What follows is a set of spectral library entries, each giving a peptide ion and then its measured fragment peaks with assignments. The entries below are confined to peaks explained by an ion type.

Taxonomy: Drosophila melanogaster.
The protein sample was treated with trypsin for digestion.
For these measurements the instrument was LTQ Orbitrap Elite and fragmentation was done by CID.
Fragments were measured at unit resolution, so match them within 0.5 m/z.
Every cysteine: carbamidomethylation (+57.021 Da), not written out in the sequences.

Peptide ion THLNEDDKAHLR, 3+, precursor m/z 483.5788
(239.29 32) "b2"
(352.37 16) "b3"
(370.41 54) "y6(2+)"
(425.52 19) "y3"
(428.07 25) "y7(2+)"
(448.36 31) "b4-18"
(450.22 34) "y11(3+)"
(496.47 28) "y4"
(497.43 12) "y4+i"
(549.38 31) "y9(2+)"
(606.05 100) "y10(2+)"
(624.56 10) "y5"
(710.57 23) "b6"
(739.69 15) "y6"
Estimated confidence: 99%